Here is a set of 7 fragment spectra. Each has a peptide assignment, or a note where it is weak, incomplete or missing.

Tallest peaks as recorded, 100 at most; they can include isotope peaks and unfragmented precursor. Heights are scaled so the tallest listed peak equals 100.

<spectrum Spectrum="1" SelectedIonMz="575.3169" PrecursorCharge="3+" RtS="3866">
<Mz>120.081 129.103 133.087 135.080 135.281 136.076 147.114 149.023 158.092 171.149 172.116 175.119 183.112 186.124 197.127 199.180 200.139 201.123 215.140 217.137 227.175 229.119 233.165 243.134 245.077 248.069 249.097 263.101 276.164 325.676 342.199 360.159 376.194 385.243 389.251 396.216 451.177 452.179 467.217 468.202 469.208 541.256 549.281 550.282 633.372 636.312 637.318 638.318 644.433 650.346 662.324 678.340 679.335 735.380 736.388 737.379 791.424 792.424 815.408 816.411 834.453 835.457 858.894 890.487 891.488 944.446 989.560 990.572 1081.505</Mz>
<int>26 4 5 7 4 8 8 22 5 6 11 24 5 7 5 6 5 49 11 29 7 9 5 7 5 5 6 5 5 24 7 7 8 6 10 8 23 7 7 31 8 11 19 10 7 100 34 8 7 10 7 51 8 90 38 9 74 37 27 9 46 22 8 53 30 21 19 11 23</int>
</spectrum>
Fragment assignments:
175.119	y1 +R
276.164	y2 +T
389.251	y3 +L
549.281	y4 +C[Carbamidomethyl]
636.312	y5 +S
735.380	y6 +V
834.453	y7 +V
468.202	b3 +C[Carbamidomethyl]LH[Carbamidomethyl]
678.340	b5 +PL
791.424	b6 +L
396.216	b6(2+)
890.487	b7 +V
989.560	b8 +V
158.092	y1-NH3
186.124	y3-H2O(2+)
650.346	a5
197.127	LT-H2O internal
199.180	LL-CO internal
215.140	LT internal
227.175	LL internal
248.069	SC[Carbamidomethyl] internal
385.243	VVVS internal
469.208	b3 iso1
550.282	y4 iso1
637.318	y5 iso1
638.318	y5 iso2
736.388	y6 iso1
792.424	b6 iso1
835.457	y7 iso1
891.488	b7 iso1
990.572	b8 iso1
Possible peptides:
* C[Carbamidomethyl]LH[Carbamidomethyl]PLLVVVSC[Carbamidomethyl]LTR (40%)
* [Carbamidomethyl]-C[Carbamidomethyl]LHPLLVVVSC[Carbamidomethyl]LTR (30%)
* something else (30%)
Positional isomers that this scan does not fully resolve.

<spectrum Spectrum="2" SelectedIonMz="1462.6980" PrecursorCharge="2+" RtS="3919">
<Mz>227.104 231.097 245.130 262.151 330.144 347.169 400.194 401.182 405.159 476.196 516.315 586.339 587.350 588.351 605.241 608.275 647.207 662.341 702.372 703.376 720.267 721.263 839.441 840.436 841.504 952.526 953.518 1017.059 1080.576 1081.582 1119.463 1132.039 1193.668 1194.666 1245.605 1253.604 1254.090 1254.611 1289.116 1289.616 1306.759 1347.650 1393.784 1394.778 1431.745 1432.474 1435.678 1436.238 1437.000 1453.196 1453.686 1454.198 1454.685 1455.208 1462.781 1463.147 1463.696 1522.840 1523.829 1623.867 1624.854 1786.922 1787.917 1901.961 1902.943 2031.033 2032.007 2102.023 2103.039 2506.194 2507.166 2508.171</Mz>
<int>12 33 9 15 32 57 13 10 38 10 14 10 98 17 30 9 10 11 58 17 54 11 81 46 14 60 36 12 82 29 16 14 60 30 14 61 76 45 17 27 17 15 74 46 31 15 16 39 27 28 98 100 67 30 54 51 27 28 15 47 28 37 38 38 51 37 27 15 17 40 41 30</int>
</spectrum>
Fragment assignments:
516.315	y4
587.350	y5 +A
702.372	y6 +D
839.441	y7 +H
952.526	y8 +L
1080.576	y9 +Q
1193.668	y10 +L
1306.759	y11 +L
1393.784	y12 +S
1522.840	y13 +E
1623.867	y14 +T
1786.922	y15 +Y
1901.961	y16 +D
2031.033	y17 +E
2102.023	y18 +A
2506.194	y21 +PFC[Carbamidomethyl]
1253.604	y21(2+)
1289.116	y22(2+) +A
347.169	b3 +QAF
662.341	b6 +APF
330.144	b3-NH3
400.194	b4-H2O
401.182	b4-NH3
1119.463	b10-H2O
1453.196	parent-H2O(2+)
1453.686	parent-NH3(2+)
231.097	TE internal
245.130	PF internal
405.159	PFC[Carbamidomethyl] internal
476.196	APFC[Carbamidomethyl] internal
605.241	PFC[Carbamidomethyl]AE internal
720.267	PFC[Carbamidomethyl]AED internal
588.351	y5 iso1
703.376	y6 iso1
840.436	y7 iso1
1081.582	y9 iso1
1194.666	y10 iso1
1289.616	y22(2+) iso1
1394.778	y12 iso1
1454.198	parent-NH3(2+) iso1
1787.917	y15 iso1
2103.039	y18 iso1
Possible peptides:
* QAFAPFC[Carbamidomethyl]AEDYTESLLQLHDAEIVR at M+1 (98%)
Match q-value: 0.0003

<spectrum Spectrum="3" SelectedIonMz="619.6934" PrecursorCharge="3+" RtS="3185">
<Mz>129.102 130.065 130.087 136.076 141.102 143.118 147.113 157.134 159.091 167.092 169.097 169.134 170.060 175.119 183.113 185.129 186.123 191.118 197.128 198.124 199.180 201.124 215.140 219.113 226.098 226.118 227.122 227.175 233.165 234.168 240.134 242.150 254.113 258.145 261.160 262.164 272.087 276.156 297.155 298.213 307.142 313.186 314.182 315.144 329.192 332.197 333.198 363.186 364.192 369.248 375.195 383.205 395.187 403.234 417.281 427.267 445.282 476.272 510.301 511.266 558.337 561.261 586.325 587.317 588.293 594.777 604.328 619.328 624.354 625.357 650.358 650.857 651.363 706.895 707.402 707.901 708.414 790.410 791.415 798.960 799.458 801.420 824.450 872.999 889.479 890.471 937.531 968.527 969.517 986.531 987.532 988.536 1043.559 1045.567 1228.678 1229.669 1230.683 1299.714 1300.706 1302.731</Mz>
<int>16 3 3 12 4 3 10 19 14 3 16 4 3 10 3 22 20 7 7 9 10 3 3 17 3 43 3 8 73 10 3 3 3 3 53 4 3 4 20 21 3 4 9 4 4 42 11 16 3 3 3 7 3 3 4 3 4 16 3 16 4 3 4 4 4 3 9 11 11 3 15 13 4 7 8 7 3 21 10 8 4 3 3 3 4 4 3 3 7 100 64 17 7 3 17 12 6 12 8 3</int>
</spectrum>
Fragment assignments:
147.113	y1 +K
276.156	y2 +E
363.186	y3 +S
476.272	y4 +L
604.328	y5 +Q
790.410	y6 +W
889.479	y7 +V
986.531	y8 +P
586.325	y9(2+) +K[Carbamidomethyl]
1228.678	y10 +G
1299.714	y11 +A
650.358	y11(2+)
706.895	y12(2+) +L
798.960	y14(2+) +AL
261.160	b2 +IF
332.197	b3 +A
445.282	b4 +L
129.102	y1-H2O
130.087	y1-NH3
258.145	y2-H2O
968.527	y8-H2O
314.182	b3-H2O
427.267	b4-H2O
233.165	a2
157.134	AL-CO internal
169.134	PV-CO internal
183.113	LS-H2O internal
185.129	AL internal
191.118	FA-CO internal
197.128	PV internal
199.180	LL-CO internal
201.124	LS internal
219.113	FA internal
227.175	LL internal
242.150	QL internal
298.213	ALL internal
315.144	WQ internal
369.248	ALLA internal
511.266	PVWQ internal
624.354	PVWQL internal
159.091	imm W
234.168	a2 iso1
262.164	b2 iso1
333.198	b3 iso1
364.192	y3 iso1
625.357	PVWQL internal iso1
650.857	y11(2+) iso1
651.363	y11(2+) iso2
707.402	y12(2+) iso1
707.901	y12(2+) iso2
791.415	y6 iso1
799.458	y14(2+) iso1
987.532	y8 iso1
988.536	y8 iso2
1300.706	y11 iso1
Possible peptides:
* IFALLAGK[Carbamidomethyl]PVWQLSEK (75%)
* something else (25%)

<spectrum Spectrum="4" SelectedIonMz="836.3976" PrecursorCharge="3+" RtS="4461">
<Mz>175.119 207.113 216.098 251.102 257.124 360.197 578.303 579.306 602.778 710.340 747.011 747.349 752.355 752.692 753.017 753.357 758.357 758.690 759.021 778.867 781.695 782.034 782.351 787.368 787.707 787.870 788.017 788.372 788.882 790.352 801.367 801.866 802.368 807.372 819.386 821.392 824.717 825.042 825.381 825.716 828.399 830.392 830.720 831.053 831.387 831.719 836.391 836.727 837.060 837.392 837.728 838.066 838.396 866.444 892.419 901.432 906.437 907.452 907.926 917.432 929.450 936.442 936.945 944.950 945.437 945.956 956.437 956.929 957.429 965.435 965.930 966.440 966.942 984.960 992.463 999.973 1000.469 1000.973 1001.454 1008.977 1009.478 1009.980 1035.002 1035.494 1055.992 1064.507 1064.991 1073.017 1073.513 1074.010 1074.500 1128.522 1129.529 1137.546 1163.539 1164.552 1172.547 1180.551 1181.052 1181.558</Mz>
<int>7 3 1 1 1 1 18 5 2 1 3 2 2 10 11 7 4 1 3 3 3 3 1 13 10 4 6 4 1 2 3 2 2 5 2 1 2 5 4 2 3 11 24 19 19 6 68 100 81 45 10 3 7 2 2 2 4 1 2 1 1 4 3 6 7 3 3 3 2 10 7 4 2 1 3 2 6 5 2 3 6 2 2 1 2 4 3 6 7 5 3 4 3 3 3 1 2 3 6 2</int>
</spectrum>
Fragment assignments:
175.119	y1 +R
360.197	y3 +GQ
578.303	y5 +FA
807.372	y7 +ND
906.437	y8 +V
901.432	y15(2+)
944.950	y16(2+) +S
1008.977	y17(2+) +Q
1073.017	y18(2+) +Q
758.357	y19(3+) +Q
1180.551	y20(2+) +S
787.368	y20(3+)
790.352	y7-NH3
819.386	y14-NH3(2+)
892.419	y15-H2O(2+)
936.442	y16-NH3(2+)
999.973	y17-H2O(2+)
1000.469	y17-NH3(2+)
1128.522	y19-NH3(2+)
207.113	a2
830.392	parent-H2O(3+)
830.720	parent-NH3(3+)
836.391	parent(3+)
216.098	SQ internal
257.124	QQ internal
579.306	y5 iso1
758.690	y19(3+) iso1
759.021	y19(3+) iso2
787.707	y20(3+) iso1
831.053	parent-NH3(3+) iso1
831.387	parent-NH3(3+) iso2
831.719	parent-NH3(3+) iso3
836.727	parent(3+) iso1
837.060	parent(3+) iso2
837.392	parent(3+) iso3
936.945	y16-NH3(2+) iso1
1000.973	y17-NH3(2+) iso1
1009.478	y17(2+) iso1
1009.980	y17(2+) iso2
1073.513	y18(2+) iso1
1074.010	y18(2+) iso2
1181.052	y20(2+) iso1
1181.558	y20(2+) iso2
Possible peptides:
* FSQQQSFVQILQEVNDFAGQR with a potassium ion in place of a proton (+37.956 Da); the site is not settled (90%)

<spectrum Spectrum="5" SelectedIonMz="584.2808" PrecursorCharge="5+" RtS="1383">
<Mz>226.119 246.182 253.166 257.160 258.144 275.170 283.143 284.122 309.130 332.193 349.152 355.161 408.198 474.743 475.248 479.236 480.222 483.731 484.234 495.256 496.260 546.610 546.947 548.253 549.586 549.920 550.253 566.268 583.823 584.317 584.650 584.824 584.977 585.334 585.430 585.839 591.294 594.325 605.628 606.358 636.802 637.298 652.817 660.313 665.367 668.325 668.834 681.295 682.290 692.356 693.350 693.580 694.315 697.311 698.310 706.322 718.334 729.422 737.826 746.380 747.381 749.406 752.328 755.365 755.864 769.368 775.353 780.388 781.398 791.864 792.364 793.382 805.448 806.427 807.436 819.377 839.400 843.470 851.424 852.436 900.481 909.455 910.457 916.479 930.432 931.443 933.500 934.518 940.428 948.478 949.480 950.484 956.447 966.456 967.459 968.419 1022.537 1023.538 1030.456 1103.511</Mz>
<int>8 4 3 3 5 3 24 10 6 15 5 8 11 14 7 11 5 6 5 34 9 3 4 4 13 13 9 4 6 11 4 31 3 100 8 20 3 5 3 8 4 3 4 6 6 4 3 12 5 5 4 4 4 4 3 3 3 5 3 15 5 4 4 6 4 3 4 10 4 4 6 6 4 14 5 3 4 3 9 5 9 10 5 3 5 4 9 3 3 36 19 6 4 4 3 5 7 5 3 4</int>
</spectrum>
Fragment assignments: -
Possible peptides: none found

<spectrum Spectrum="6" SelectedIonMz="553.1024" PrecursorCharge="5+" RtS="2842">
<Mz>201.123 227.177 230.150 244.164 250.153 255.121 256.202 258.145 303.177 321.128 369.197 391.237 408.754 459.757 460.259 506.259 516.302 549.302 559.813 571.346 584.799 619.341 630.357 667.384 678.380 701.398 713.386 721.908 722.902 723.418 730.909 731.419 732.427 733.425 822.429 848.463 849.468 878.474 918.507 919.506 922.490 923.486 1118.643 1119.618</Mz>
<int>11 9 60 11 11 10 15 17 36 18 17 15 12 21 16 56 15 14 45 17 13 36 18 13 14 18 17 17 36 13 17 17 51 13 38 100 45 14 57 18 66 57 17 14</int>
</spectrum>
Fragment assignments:
369.197	y2 +H[Carbamidomethyl]R
506.259	y3 +H
619.341	y4 +I
732.427	y5 +L
918.507	y6 +W
459.757	y6(2+)
516.302	y7(2+) +L
1118.643	y8 +S
559.813	y8(2+)
730.909	y11(2+) +QTL
878.474	y22(3+)
571.346	b5
822.429	b15(2+)
922.490	b17(2+) +SL
721.908	y11-H2O(2+)
1119.618	b20-H2O(2+)
201.123	LS internal
227.177	LI internal
460.259	y6(2+) iso1
733.425	y5 iso1
919.506	y6 iso1
Possible peptides:
* KLSELSNSQQSVQTLSLWLIHH[Carbamidomethyl]R (35%)
* something else (65%)

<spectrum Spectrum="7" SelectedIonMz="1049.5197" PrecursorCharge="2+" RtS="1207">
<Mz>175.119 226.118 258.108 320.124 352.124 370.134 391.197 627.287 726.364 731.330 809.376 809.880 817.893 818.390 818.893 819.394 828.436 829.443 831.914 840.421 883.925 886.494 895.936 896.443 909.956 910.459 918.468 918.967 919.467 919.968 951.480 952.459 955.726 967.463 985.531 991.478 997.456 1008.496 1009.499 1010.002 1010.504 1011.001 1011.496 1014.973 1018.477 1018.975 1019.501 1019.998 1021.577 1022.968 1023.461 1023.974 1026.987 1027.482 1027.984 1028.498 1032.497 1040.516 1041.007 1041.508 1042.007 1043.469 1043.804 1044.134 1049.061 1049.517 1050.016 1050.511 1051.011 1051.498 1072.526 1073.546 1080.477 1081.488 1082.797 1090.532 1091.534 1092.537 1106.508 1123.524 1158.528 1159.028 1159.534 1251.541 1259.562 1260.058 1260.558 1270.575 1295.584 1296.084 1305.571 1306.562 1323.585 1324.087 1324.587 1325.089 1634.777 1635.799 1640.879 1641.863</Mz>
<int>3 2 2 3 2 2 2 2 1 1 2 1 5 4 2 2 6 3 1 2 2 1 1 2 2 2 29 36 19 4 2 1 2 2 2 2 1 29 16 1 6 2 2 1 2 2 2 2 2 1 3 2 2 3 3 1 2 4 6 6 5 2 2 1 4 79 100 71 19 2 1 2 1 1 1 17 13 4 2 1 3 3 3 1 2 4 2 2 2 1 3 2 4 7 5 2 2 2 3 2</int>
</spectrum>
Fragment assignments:
175.119	y1 +R
726.364	y6
951.480	y8 +PQ
1008.496	y9 +G
1123.524	y10 +D
840.421	y14(2+)
918.468	y16(2+) +GV
320.124	b3 +FDG
828.436	b7
1090.532	b9 +FD
991.478	y9-NH3
831.914	y14-NH3(2+)
909.956	y16-NH3(2+)
967.463	y17-NH3(2+)
1072.526	b9-H2O
1040.516	parent-H2O(2+)
1041.007	parent-NH3(2+)
1049.517	parent(2+)
226.118	PQ internal
829.443	b7 iso1
910.459	y16-NH3(2+) iso1
918.967	y16(2+) iso1
919.467	y16(2+) iso2
919.968	y16(2+) iso3
1009.499	y9 iso1
1010.504	y9 iso2
1041.508	parent-NH3(2+) iso1
1042.007	parent-NH3(2+) iso2
1050.016	parent(2+) iso1
1050.511	parent(2+) iso2
1051.011	parent(2+) iso3
1091.534	b9 iso1
1092.537	b9 iso2
Possible peptides:
* FDGVPQR[Dimethyl]FDGPQHQQASR (85%)
* something else (15%)
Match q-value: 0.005

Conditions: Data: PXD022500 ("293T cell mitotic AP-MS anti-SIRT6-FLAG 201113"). Organism of origin: Homo sapiens. The study asks how SIRT6 and the anaphase-promoting complex (APC/C) regulate each other during mitosis. HEK293T cells stably expressing FLAG-tagged SIRT6 or an empty vector were arrested in mitosis with paclitaxel, and anti-FLAG immunoprecipitates were analysed by affinity purification mass spectrometry to find SIRT6 interaction partners. Sample details: strain: HEK293T; material: cells; treatment: paclitaxel (mitotic arrest); time: mitosis; medium: DMEM with 10% fetal bovine serum; extract: anti-FLAG immunoprecipitation, in-gel digest. Protein digestion was performed with trypsin. The instrument in this experiment was Q Exactive HF; ions were fragmented by HCD.